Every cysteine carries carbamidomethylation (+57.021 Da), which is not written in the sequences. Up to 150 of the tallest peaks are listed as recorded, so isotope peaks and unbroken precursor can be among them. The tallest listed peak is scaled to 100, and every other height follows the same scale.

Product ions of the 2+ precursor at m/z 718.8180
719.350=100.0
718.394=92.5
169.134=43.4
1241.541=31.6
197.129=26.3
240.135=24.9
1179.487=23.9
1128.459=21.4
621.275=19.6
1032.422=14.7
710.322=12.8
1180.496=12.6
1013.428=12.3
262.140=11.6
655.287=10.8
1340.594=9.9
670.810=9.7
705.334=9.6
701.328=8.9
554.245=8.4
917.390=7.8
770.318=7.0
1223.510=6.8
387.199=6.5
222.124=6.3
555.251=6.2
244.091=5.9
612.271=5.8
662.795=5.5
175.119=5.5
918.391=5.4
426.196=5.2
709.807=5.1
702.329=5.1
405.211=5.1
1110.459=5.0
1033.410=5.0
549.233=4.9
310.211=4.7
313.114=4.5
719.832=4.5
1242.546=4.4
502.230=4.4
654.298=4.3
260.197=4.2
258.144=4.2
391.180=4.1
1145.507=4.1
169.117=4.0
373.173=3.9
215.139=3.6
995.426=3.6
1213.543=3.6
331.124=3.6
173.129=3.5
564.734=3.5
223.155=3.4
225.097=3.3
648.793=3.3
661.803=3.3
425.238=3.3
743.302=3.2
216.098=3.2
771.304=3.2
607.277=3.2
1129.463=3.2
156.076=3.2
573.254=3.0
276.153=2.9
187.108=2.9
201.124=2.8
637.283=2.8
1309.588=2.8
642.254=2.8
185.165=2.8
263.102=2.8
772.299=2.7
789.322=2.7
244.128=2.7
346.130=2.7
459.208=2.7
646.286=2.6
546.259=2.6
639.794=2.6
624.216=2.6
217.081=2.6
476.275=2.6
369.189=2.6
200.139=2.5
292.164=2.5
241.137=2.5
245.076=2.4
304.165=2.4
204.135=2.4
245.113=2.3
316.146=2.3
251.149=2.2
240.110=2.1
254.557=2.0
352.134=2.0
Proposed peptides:
1. EKFDFDTYEDK: 0.99
Modifications: none
Formula: C65H89N13O24
Cleavages seen: 9 of 10
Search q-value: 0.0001
Stretches of unproven order: D10-K11
Ion assignments:
  240.135 b2-H2O
  241.137 b2-H2O iso1
  244.128 y2-H2O
  245.113 y2-NH3
  258.144 b2
  262.140 y2
  373.173 y3-H2O
  387.199 b3-H2O
  391.180 y3
  405.211 b3
  502.230 b4-H2O
  554.245 y4
  555.251 y4 iso1
  637.283 y5-H2O
  654.298 y10^2
  655.287 y5
  709.807 prec-H2O^2
  770.318 y6
  917.390 y7
  918.391 y7 iso1
  1032.422 y8
  1179.487 y9
  1180.496 y9 iso1

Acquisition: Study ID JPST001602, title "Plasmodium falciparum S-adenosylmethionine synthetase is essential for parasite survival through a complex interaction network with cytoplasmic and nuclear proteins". Recorded for this sample: organism: Plasmodium falciparum; strain: NF54; extract: streptavidin pull-down of biotinylated proteins; method: nanoLC-MS/MS Orbitrap Exploris 480 DDA positive mode. The proteins were cleaved with trypsin. Fragmentation by HCD.